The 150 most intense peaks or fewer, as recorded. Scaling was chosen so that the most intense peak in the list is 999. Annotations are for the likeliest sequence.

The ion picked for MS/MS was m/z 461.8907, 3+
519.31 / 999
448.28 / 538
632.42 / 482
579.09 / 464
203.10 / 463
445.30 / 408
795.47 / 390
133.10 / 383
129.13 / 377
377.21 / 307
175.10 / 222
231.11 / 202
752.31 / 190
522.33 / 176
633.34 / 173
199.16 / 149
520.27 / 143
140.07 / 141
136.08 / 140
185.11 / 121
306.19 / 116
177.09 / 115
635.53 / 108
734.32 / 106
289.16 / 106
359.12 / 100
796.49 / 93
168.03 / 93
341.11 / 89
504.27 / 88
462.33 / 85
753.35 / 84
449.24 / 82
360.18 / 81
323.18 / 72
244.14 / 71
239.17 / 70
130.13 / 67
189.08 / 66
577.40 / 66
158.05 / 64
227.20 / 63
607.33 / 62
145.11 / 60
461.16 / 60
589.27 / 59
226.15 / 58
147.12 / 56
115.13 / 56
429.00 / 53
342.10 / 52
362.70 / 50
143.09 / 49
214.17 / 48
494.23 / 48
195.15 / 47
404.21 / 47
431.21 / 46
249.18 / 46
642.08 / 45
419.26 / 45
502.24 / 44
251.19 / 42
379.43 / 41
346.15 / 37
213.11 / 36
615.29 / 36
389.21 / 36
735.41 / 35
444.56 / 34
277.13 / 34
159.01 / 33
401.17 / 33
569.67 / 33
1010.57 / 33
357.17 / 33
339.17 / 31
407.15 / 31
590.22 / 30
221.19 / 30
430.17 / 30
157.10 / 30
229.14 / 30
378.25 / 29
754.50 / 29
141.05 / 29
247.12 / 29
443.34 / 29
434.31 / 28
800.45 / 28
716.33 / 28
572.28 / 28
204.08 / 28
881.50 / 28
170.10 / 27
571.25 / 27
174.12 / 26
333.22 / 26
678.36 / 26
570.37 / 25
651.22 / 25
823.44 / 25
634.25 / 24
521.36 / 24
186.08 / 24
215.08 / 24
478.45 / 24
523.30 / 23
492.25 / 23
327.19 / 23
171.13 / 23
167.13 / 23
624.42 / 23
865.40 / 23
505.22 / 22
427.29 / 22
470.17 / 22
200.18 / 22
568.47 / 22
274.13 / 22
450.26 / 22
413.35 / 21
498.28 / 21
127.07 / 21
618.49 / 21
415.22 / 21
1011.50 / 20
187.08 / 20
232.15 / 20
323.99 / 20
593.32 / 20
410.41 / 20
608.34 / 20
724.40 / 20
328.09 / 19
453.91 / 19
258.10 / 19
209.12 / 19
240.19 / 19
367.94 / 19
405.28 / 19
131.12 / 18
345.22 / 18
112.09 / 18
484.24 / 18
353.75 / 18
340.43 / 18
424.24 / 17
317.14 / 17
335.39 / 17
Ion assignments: 175.10 is y1; 306.19 is y2; 377.21 is y3; 448.28 is y4; 519.31 is y5; 632.42 is y6; 795.47 is y7; 231.11 is b2; 346.15 is b3; 589.27 is b5; 752.31 is b6; 865.40 is b7; 504.27 is b9++; 289.16 is y2-NH3; 359.12 is y3-H2O; 734.32 is b6-H2O; 203.10 is a2; 136.08 is imm(Y); 378.25 is y3 M+1; 449.24 is y4 M+1; 520.27 is y5 M+1; 590.22 is b5 M+1; 633.34 is y6 M+1; 735.41 is b6-H2O M+1; 753.35 is b6 M+1; 796.49 is y7 M+1
Potential peptides: {"TEDDKYIAAAMR": "99%"}
Calculated mass: 1382.6500 Da | Precursor mass error: +0.2 ppm | Matched intensity: 45% | Cleavages seen: 9 of 11 | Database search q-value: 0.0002 | Stretches of unproven order: T1-E2, D4-K5

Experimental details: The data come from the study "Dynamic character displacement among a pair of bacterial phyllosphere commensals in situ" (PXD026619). The study covers Rhizobium sp. Leaf68 and Sphingomonas sp. Leaf257. The protease here was trypsin. The instrument in this experiment was Orbitrap Fusion; ions were fragmented by HCD. Low-resolution MS/MS; allow 0.5 m/z on fragment masses.